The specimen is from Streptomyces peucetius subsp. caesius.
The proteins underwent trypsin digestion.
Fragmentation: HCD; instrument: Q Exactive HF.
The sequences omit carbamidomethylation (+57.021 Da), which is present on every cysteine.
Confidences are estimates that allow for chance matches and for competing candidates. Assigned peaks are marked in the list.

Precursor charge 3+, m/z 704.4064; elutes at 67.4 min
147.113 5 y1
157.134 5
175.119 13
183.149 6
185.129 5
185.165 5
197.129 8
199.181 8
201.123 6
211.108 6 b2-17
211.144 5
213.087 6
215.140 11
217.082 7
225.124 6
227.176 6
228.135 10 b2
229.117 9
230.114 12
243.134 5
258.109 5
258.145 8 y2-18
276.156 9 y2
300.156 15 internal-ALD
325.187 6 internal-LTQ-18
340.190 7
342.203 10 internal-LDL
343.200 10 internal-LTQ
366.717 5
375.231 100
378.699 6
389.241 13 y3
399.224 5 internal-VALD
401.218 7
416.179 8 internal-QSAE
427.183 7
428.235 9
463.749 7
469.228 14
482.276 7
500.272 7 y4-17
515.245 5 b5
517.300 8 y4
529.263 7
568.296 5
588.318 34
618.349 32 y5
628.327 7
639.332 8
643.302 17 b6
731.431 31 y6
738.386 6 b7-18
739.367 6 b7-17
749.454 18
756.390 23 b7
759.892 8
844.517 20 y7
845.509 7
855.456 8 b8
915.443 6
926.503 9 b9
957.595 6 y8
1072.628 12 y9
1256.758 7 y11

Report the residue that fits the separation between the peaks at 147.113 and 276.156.
Subtraction gives 129.043, which matches the residue mass of glutamate (E) (129.043).

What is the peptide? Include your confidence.
  VQSAEQIVALDLLLTQIEK	0.99